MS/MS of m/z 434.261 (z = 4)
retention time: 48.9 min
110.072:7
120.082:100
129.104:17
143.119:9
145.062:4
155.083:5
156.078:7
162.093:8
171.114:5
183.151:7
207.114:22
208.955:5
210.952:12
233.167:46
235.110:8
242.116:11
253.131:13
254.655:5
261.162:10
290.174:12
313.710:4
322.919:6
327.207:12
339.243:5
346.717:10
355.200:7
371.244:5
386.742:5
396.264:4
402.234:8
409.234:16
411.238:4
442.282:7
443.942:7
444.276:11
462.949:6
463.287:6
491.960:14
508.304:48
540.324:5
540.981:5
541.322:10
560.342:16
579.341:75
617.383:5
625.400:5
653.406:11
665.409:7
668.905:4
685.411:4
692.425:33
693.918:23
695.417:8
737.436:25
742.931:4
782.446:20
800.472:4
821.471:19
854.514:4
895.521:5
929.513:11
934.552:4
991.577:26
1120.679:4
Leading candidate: IFSGPLKGIELAVRPH (secure)
Protein: Zinc phosphodiesterase ELAC protein 2 (ELAC2, Q9BQ52); Position in protein: 153-168; Organism: Homo sapiens; Neutral mass: 1733.015 Da
Assignments: 120.082 is Imm-F, 579.341 is y5, 508.304 is y4, 233.167 is a2, 692.425 is y6, 991.577 is y9, 737.436 is y14(2+), 693.918 is y13(2+), 207.114 is internal FS-CO, 821.471 is y7, 560.342 is y10(2+), 409.234 is y3, 491.960 is y14(3+), 253.131 is y2, 290.174 is y5(2+), 444.276 is y12(3+) 13C, 242.116 is internal SGP, 261.162 is b2, 346.717 is y6(2+), 143.119 is internal GI-CO, 402.234 is y7-H2O(2+), 235.110 is internal FS, 665.409 is y12(2+), 156.078 is y1, 443.942 is y12(3+), 355.200 is internal SGPL, 110.072 is Imm-H, 463.287 is y13(3+) 13C, 462.949 is y13(3+), 540.981 is y15(3+), 254.655 is y4(2+), 155.083 is internal GP, 339.243 is internal PLK, 171.114 is internal GI, 396.264 is internal GPLK, 145.062 is internal SG, 934.552 is y8, 411.238 is y7(2+), 800.472 is b8, 685.411 is y13-NH3(2+)

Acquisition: Organism: Homo sapiens. Fragmentation technique: HCD.